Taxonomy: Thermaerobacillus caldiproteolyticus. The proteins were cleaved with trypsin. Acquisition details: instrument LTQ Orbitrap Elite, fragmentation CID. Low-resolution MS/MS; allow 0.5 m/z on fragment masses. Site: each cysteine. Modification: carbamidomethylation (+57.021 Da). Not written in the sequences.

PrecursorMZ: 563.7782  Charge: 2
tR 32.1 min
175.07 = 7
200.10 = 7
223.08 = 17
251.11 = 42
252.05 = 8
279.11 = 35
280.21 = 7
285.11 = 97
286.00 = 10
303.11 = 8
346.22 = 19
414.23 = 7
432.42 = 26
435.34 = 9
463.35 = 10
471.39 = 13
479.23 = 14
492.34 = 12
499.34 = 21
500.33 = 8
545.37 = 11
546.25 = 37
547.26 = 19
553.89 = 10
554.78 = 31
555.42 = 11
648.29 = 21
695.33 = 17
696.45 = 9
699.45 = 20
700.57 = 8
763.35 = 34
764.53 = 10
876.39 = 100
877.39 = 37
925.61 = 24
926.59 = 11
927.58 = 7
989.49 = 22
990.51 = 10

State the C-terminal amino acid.
Arginine, R.

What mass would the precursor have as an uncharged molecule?
The calculation (m/z − 1.00728) × 2 returns 1125.542 Da.

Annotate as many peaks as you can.
y(1)	175.07
y(3)	303.11
y(5)	547.26
y(6)	648.29
y(7)	763.35
y(8)	876.39
y(9)	989.49
b(2)	251.11
b(4)	479.23
b(6)	695.33
y(3)-H2O	285.11
y(4)-H2O	414.23
b(3)-H2O	346.22
a(2)	223.08
prec-H2O(2+)	554.78
b(6) M+1	696.45
y(7) M+1	764.53
y(8) M+1	877.39
y(9) M+1	990.51

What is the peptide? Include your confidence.
HLLDTDEGAR (0.99)

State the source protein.
Aminopeptidase (HNR31_001884, A0A7W0C037), residues 303 to 312.

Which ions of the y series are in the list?
y1, y3, y5, y6, y7, y8 and y9.

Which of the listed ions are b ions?
b2, b4 and b6.